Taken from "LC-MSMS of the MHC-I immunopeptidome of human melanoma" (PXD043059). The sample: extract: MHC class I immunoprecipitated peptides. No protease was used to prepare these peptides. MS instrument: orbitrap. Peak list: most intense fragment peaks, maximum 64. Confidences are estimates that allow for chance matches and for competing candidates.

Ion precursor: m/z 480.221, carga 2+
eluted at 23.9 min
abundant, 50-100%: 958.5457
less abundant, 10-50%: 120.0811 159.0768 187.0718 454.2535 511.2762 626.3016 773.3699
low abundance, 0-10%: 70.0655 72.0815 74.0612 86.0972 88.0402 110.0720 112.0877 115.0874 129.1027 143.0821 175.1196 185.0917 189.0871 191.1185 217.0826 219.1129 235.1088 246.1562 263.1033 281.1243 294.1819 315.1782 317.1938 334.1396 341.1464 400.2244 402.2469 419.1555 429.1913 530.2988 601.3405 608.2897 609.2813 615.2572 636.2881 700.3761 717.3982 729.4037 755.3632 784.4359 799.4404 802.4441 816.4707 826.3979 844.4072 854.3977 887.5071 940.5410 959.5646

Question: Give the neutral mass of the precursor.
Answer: A neutral mass of 958.427 Da follows from (m/z − 1.00728) × 2.

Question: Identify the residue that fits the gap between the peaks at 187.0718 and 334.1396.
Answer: The match is phenylalanine (F): gap 147.0678, residue mass 147.0684.

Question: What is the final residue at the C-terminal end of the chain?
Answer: Arginine, symbol R.

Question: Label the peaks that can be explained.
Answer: a1 = 88.04, H immonium = 110.07, R-NH3 immonium = 112.09, F immonium = 120.08, a2 = 159.08, y1 = 175.12, b2 = 187.07, internal AF-CO = 191.12, internal AF = 219.11, internal FD-CO = 235.11, y2 = 246.16, internal FD = 263.10, y3 = 317.19, b3 = 334.14, y4 = 454.25, y5 = 511.28, y6-H2O = 608.29, y6-NH3 = 609.28, y6 = 626.30, y7-H2O = 755.36, y7 = 773.37, y8-H2O = 826.40, y8 = 844.41

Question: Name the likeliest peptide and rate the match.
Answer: DAFDGHAAR
Probability correct: 0.99
Alternatives: nothing close
Probable second peptide in the scan: AAVGLSRER (2+), giving b2 = 143.08, y6 = 717.40, b8 = 784.44, y7 = 816.47, y8 = 887.51